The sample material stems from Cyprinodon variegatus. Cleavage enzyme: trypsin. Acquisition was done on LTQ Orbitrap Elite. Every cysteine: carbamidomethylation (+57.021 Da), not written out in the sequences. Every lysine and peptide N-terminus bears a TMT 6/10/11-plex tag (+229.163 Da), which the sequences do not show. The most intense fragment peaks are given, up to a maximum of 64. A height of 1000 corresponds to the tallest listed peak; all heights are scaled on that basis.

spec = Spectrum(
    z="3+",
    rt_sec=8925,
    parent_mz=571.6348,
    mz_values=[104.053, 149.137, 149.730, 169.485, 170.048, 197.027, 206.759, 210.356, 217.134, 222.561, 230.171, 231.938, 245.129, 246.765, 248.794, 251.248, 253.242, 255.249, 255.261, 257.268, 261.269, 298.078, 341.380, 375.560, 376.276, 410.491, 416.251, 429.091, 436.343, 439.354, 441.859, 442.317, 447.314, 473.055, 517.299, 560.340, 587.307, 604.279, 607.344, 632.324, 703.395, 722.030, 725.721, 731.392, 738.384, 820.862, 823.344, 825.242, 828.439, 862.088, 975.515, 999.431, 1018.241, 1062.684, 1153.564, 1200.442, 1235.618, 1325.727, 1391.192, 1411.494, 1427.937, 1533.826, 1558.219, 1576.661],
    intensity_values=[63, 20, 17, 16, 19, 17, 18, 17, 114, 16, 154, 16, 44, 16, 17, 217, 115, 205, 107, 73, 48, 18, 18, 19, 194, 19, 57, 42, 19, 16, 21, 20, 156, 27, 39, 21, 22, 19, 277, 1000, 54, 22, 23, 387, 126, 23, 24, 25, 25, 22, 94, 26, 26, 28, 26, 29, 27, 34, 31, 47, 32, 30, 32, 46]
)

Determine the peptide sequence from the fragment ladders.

The precursor is at m/z 571.6348, its charge is 3+, and its neutral mass is 1711.883 Da.

The y ladder begins at 19.018 (water plus a proton) and is read from the C-terminus:
y1 376.276: +357.258 = K(+229.16)
y2 447.314: +71.038 = A
y3 607.344: +160.030 = C(+57.02)
y4 738.384: +131.040 = M
From the end of the y ladder to the whole peptide (MH+): 974.51 = unidentified residues

b series from the N-terminal end, starting value H+ (1.007):
b1 416.251: +415.244 = W with the terminal +229.16
b2 517.299: +101.048 = T
b3 632.324: +115.025 = D
b4 731.392: +99.068 = V
b5 828.439: +97.047 = P
b6 975.515: +147.076 = F

Calculated mass 1711.883 Da; matched peptide WTDVPFMCAK.

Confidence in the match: 0.99
Peak labels:
104.05	M immonium
217.13	int(PF-CO)
230.17	cleaved tag
245.13	int(PF)
376.28	y1
416.25	b1
447.31	y2
517.30	b2
607.34	y3
632.32	b3
703.40	a4
731.39	b4
738.38	y4
828.44	b5
975.52	b6